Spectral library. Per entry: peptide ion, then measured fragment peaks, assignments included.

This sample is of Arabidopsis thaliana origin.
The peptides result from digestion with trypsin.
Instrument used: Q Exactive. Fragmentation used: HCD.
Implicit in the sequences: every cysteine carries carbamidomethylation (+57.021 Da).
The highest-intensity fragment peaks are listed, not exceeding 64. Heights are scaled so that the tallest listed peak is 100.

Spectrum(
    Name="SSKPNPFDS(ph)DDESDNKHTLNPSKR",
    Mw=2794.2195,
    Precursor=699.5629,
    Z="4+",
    peakList=[(675.318, 100, "parent-H3PO4++++ isotope"), (675.569, 74, "parent-H3PO4++++ 2nd isotope"), (675.068, 66, "parent-H3PO4++++"), (970.440, 26, "y17-H3PO4++"), (514.262, 23, "b5+"), (831.694, 17), (670.815, 16), (695.310, 16, "parent-NH3++++"), (671.065, 14), (670.565, 13), (487.298, 13, "y4+"), (695.560, 13, "parent-NH3++++ isotope"), (212.103, 12, "int PN"), (365.697, 11), (601.341, 11, "y5+"), (799.035, 11), (728.669, 11), (761.330, 10, "y19+++"), (695.059, 10, "parent-H2O++++"), (961.928, 9), (763.389, 9, "y13++"), (1092.501, 8, "y19-H3PO4++"), (306.161, 8, "b6++"), (820.902, 8, "y14++"), (815.474, 7, "y7+"), (952.531, 6, "y8+"), (647.294, 5), (303.166, 5, "b3+"), (216.134, 5, "int SK"), (509.262, 5, "y13+++"), (597.838, 5, "y10++"), (714.426, 5, "y6+"), (476.769, 5, "y8++"), (758.383, 5, "b7+"), (547.603, 4, "y14+++"), (961.435, 4), (631.803, 4), (1043.976, 4, "y18-H3PO4++"), (912.926, 4, "y16-H3PO4++"), (874.397, 4, "y22+++"), (655.351, 4, "y11++"), (285.156, 4, "b3-H2O+"), (608.953, 4), (666.561, 4), (666.313, 3), (873.412, 3, "b8+"), (793.363, 3), (244.153, 3, "y4++"), (466.581, 3, "y12+++ isotope"), (754.885, 3, "y13-H2O++ isotope"), (1019.428, 3, "y17++"), (466.247, 3, "y12+++"), (217.133, 3), (631.552, 3), (497.234, 3, "b5-NH3+"), (754.384, 3, "y13-H2O++"), (611.315, 3, "b6+"), (641.618, 3, "y16+++"), (503.258, 3), (722.666, 3), (656.291, 3), (841.729, 3), (878.414, 3, "y15++"), (408.240, 3, "y7++")]
)
Estimated confidence: 0.98

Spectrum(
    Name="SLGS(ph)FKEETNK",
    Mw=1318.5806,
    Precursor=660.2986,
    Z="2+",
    peakList=[(611.309, 100, "parent-H3PO4++"), (173.128, 25, "a2+"), (511.251, 22, "y9-H3PO4++"), (1021.495, 14, "y9-H3PO4+"), (201.123, 8, "b2+"), (147.113, 5, "y1+"), (602.303, 5), (876.368, 5), (620.287, 4, "y5+"), (748.384, 4, "y6+"), (362.203, 3, "y3+"), (261.156, 3, "y2+"), (651.790, 3, "parent-NH3++"), (567.793, 3, "y10-H3PO4++"), (651.293, 3, "parent-H2O++"), (226.248, 3), (1004.470, 3), (895.451, 3, "y7+"), (327.166, 3, "b4-H3PO4+"), (560.240, 2, "y9++"), (1075.505, 2, "b10-H3PO4+"), (474.235, 2, "b5-H3PO4+"), (491.246, 2, "y4+"), (314.098, 2), (482.740, 2, "y8-H3PO4++"), (581.791, 2), (332.109, 2), (1119.474, 2, "y9+"), (244.165, 2), (253.129, 2), (610.769, 2), (658.294, 2), (805.329, 2), (593.794, 2), (226.119, 2), (860.415, 2, "b8-H3PO4+"), (584.785, 2), (502.245, 2), (1003.484, 1), (620.816, 1), (611.762, 1), (961.464, 1, "b9-H3PO4+"), (731.371, 1, "b7-H3PO4+"), (964.473, 1, "y8-H3PO4+"), (958.394, 1, "b8+"), (633.777, 1), (989.452, 1), (446.238, 1), (258.145, 1, "b3+"), (947.447, 1), (593.297, 1), (986.460, 1)]
)
Estimated confidence: 0.99